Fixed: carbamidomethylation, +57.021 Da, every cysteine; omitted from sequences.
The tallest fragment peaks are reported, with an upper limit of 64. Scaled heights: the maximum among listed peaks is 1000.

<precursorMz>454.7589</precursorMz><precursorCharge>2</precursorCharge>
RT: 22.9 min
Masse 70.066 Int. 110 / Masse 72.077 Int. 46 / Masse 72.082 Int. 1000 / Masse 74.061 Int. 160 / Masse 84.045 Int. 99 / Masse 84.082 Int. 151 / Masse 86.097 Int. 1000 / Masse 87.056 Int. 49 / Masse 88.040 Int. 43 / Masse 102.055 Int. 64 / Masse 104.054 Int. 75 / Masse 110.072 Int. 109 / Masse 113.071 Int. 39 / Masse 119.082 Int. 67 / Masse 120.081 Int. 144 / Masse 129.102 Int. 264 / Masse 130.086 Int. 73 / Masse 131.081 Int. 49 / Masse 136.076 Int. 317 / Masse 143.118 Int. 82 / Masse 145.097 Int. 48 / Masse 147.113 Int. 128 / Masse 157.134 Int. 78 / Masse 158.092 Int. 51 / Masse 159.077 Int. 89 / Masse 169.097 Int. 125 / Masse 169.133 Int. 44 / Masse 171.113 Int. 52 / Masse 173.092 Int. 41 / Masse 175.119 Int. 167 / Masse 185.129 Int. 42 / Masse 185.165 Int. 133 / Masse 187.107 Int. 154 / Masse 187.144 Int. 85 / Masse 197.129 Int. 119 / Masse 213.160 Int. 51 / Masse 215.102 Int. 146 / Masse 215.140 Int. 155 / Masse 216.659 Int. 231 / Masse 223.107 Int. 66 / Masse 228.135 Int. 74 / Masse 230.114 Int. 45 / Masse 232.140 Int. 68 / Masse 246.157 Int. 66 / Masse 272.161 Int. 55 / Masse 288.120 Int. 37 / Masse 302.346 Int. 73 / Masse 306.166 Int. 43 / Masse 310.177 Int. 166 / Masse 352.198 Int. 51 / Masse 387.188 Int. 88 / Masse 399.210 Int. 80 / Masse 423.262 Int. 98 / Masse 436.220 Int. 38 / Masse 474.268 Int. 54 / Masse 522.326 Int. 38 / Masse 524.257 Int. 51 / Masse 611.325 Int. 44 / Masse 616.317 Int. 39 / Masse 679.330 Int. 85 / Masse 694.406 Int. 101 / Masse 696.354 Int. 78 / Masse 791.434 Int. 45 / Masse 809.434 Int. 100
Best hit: VDTAVIYK, probability 0.99
PTMs: none
Calculated mass: 907.5015 Da
Backbone bonds with an ion: 6 of 7
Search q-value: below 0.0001
Protein's organism: Giardia duodenalis
Observed mass: 907.503 Da
Order not shown by the fragments: T3-A4
Peak labels:
immonium V: 72.08
immonium T: 74.06
immonium K-17: 84.08
immonium L/I: 86.10
immonium D: 88.04
y1-18: 129.10
y1-17: 130.09
immonium Y: 136.08
AV-28 internal: 143.12
TA-28 internal: 145.10
y1: 147.11
AV internal: 171.11
TA internal: 173.09
VI-28 internal: 185.17
a2: 187.11
VI internal: 213.16
b2: 215.10
TAV internal: 272.16
DTA internal: 288.12
y2: 310.18
b4: 387.19
y3: 423.26
y4: 522.33
y6: 694.41
y7-18: 791.43
y7: 809.43

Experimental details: The sample was taken from Giardia duodenalis assemblage B. Conditions of this sample: strain: WBC6; material: trophozoites; genotype: wild type (untransfected); medium: modified TYI-S-33. The sample was digested using trypsin. Fragment spectra were generated by HCD and measured on Q Exactive HF.